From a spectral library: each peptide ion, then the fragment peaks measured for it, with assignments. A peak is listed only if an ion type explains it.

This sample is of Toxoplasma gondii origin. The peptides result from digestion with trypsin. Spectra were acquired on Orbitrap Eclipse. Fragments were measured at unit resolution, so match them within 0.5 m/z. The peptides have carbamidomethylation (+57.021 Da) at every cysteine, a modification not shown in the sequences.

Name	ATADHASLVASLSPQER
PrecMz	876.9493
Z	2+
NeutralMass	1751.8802
110.04, 23 imm H
175.03, 37 y1
478.30, 20 b5-H2O
496.23, 35 b5
512.36, 25 y4-NH3
529.33, 31 y4
539.30, 19 a6
549.32, 31 b6-H2O
567.35, 56 b6
616.44, 40 y5
617.32, 17 y5 13C
654.36, 23 b7
729.40, 21 y6
739.43, 18 a8
749.43, 37 b8-H2O
750.41, 18 b8-H2O 13C
767.49, 32 b8
768.55, 16 b8 13C
816.52, 37 y7
817.48, 22 y7 13C
841.75, 16 y16(2+)
866.50, 27 b9
867.40, 18 b9 13C
868.24, 77 prec-H2O(2+)
887.53, 86 y8
937.59, 18 b10
986.55, 76 y9
987.69, 36 y9 13C
1099.74, 34 y10
1100.72, 27 y10 13C
1186.80, 100 y11
1187.81, 90 y11 13C
1257.83, 46 y12
1394.86, 17 y13
Probability: 99%

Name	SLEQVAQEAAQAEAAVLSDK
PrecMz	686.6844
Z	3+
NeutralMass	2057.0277
129.12, 26 y1-H2O
130.09, 30 y1-NH3
173.13, 58 a2
175.09, 27 y3(2+)
201.15, 40 b2
440.26, 33 b4-H2O
462.30, 44 y4
557.30, 30 b5
561.35, 54 y5
628.42, 32 b6
632.45, 49 y6
669.50, 68 b13-H2O(2+)
680.84, 33 prec-H2O(3+)
703.52, 49 y7
756.33, 26 b7
832.50, 46 y8
833.56, 26 y8 13C
885.54, 29 b8 or y9-H2O
903.61, 100 y9
904.60, 42 y9 13C
956.62, 24 b19(2+) or b9
1031.56, 35 y10
Probability: 99%

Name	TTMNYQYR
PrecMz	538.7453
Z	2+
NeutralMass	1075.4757
104.06, 26 imm M
136.17, 12 imm Y
157.11, 21 y1-H2O
175.08, 58 a2 or y1
185.10, 13 b2-H2O
203.11, 31 b2
321.19, 8 y2-NH3
338.28, 13 y2
466.32, 27 y3
629.40, 33 y4
630.34, 13 y4 13C
721.50, 6 b6-H2O
726.35, 8 y5-NH3
743.42, 79 y5
744.45, 29 y5 13C
857.48, 7 y6-NH3
874.51, 100 y6
875.48, 33 y6 13C
Probability: 99%